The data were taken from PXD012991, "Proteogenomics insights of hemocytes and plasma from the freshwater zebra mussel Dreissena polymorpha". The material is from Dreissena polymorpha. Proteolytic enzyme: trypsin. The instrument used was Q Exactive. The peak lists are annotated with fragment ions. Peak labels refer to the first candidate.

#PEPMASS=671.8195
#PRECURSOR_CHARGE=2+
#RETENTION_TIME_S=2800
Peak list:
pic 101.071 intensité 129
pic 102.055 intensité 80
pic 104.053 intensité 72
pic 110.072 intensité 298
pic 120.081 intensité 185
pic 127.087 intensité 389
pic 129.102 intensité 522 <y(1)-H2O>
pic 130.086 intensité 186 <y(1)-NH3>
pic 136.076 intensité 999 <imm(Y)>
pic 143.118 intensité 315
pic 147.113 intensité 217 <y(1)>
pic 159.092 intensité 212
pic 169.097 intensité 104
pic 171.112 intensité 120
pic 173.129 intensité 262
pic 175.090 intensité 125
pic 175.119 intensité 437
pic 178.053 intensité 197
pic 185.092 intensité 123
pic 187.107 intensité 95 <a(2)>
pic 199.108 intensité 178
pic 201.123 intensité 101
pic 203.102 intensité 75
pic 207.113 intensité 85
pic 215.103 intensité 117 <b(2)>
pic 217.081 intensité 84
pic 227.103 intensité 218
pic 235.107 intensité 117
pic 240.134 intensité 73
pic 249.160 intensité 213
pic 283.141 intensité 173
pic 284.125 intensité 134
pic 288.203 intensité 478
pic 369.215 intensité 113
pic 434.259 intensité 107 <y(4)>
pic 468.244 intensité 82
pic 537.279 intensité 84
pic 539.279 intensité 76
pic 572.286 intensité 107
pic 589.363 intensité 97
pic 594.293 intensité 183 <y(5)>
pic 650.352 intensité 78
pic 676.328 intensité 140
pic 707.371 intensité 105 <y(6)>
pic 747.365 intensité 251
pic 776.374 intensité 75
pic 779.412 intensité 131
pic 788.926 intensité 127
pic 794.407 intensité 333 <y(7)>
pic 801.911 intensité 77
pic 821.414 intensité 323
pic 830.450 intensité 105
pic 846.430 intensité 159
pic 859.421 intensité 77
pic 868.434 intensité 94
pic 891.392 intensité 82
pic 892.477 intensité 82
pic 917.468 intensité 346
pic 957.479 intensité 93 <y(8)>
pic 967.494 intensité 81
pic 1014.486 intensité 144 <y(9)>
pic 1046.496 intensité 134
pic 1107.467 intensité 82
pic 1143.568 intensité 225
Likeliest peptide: VDNGYSLC(+57.02)SSLK (0.99)
PTMs: carbamidomethylation on C8; Formula: C56H91N15O21S; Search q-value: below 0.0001; Protein's organism: Dreissena polymorpha